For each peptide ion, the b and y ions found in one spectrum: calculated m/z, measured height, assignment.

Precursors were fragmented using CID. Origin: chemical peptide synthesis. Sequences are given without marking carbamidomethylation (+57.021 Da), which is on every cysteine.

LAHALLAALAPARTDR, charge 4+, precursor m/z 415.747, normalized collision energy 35
175.119  400 y1
183.103  200 y4^3
185.128  800 b2
197.116  400 b4^2
239.133  600 y6^3
262.812  200 y7^3
274.151  200 y4^2
300.507  1400 y8^3
310.200  900 b6^2
324.186  3701 y9^3
345.719  1400 b7^2
347.865  3201 y10^3
358.196  5400 y6^2
381.237  2900 b8^2
385.560  1000 y11^3
391.194  200 y3
393.224  300 b4
393.714  5801 y7^2
423.931  700 b13^3
437.779  1600 b9^2
450.257  10000 y8^2
473.298  1300 b10^2
485.775  8599 y9^2
492.620  300 y14^3
495.956  200 b15^3
506.309  1200 b5
516.299  700 y15^3
521.824  5601 b11^2
547.295  100 y4
557.343  200 b12^2
577.836  1500 y11^2
619.393  1801 b6
634.378  400 y12^2
635.393  500 b13^2
685.917  100 b14^2
690.430  1700 b7
761.467  1400 b8
874.551  100 b9

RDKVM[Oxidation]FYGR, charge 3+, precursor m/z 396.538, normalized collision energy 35
175.119  1578 y1
232.140  2632 y2
250.153  2106 b4^2
272.135  1578 b2
345.157  1578 y5^2
400.230  1578 b3
458.739  526 y7^2
499.299  2632 b4
516.253  3157 y8^2
542.272  10000 y4
689.308  1053 y5

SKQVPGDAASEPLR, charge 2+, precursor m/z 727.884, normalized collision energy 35
216.134  200 b2
344.193  400 b3
385.256  500 y3
443.261  2500 b4
506.757  500 y10^2
514.298  100 y4
601.330  200 y5
672.367  200 y6
684.367  100 y13^2
712.362  600 b7
743.405  1100 y7
915.453  300 y9
1012.506  10000 y10
1070.511  300 b11
1111.574  1200 y11
1239.633  600 y12

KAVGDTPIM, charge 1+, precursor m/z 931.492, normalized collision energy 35
299.208  300 b3
356.229  400 b4
360.195  2100 y3
461.243  1200 y4
471.256  3701 b5
572.304  9702 b6
633.291  500 y6
669.357  500 b7
732.360  3601 y7
782.441  10000 b8
803.397  2500 y8

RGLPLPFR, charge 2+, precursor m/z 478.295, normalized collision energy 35
175.119  3601 y1
212.637  100 b4^2
214.130  100 b2
315.192  200 y5^2
317.705  200 b6^2
322.187  200 y2
327.214  800 b3
419.240  1300 y3
424.267  300 b4
532.324  200 y4
537.351  10000 b5
629.377  4099 y5
634.404  200 b6
742.461  1200 y6
781.472  5698 b7
799.482  4199 y7

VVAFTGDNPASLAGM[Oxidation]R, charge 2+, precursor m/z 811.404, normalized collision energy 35
270.181  800 b3
322.154  400 y2
379.176  4900 y3
409.713  200 y8^2
417.250  1000 b4
450.213  6099 y4
518.297  1300 b5
524.248  100 y10^2
552.759  700 y11^2
563.297  3201 y5
575.319  700 b6
603.283  2300 y12^2
650.329  6499 y6
676.817  8301 y13^2
690.346  2000 b7
712.335  10000 y14^2
721.366  1100 y7
761.870  800 y15^2
804.389  500 b8
818.419  7500 y8
901.441  400 b9
932.462  4199 y9
972.479  3101 b10
1047.489  2600 y10
1059.510  1300 b11
1104.510  10000 y11
1172.595  3201 b12
1205.558  7798 y12
1243.632  4299 b13
1300.653  500 b14
1352.626  1500 y13
1423.663  1500 y14
1447.689  800 b15

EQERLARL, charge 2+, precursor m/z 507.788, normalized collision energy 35
258.108  769 b2
288.203  385 y2
314.716  2307 y5^2
359.240  961 y3
379.238  385 y6^2
387.151  1346 b3
442.241  10000 b7^2
443.267  5576 y7^2
472.324  1154 y4
543.252  192 b4
727.373  577 b6

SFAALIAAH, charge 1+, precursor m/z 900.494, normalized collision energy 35
298.151  2344 y3
306.145  469 b3
377.182  938 b4
411.235  2344 y4
490.266  4062 b5
524.319  1719 y5
595.356  1562 y6
603.350  3750 b6
666.393  1719 y7
674.387  9219 b7
745.424  10000 b8
813.462  156 y8